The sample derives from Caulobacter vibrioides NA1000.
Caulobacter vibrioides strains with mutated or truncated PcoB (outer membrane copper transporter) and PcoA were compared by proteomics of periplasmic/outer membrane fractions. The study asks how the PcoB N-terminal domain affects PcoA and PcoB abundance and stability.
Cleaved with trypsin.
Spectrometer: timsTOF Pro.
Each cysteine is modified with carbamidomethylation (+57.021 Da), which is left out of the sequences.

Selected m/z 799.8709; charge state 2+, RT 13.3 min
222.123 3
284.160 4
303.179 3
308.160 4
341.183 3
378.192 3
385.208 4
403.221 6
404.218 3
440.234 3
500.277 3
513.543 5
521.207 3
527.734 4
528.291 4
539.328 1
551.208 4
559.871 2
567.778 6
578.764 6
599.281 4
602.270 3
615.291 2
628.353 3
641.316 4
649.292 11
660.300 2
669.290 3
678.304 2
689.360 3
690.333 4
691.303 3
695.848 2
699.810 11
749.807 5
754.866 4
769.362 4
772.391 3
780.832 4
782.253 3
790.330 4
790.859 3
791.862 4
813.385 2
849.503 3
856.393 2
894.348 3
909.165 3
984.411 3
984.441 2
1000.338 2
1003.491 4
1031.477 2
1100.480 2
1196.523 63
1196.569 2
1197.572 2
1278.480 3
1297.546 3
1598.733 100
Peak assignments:
y2 +QR: 303.179
y3 +H: 440.234
y6 +EAE: 769.362
y7 +S: 856.393
y8 +Q: 984.441
y10 +PD: 1196.523
y11++ +T: 649.292
y12++ +T: 699.810
b4: 403.221
b5 +P: 500.277
b6 +D: 615.291
y12-NH3++: 691.303
b3-H2O: 284.160
b4-H2O: 385.208
p-H2O++: 790.859
p: 1598.733
Candidates, best first:
* SITTPDQSEAEHQR [0.99]
Molecular formula: C64H103N21O27 | Theoretical neutral mass: 1597.7332 Da | Error: -3.7 ppm | Explained intensity: 61% | Backbone bonds with an ion: 9 of 13 | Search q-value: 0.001 | Neutral mass: 1597.727 Da | Order taken from the database: S1-I2, E9-E11, Q13-R14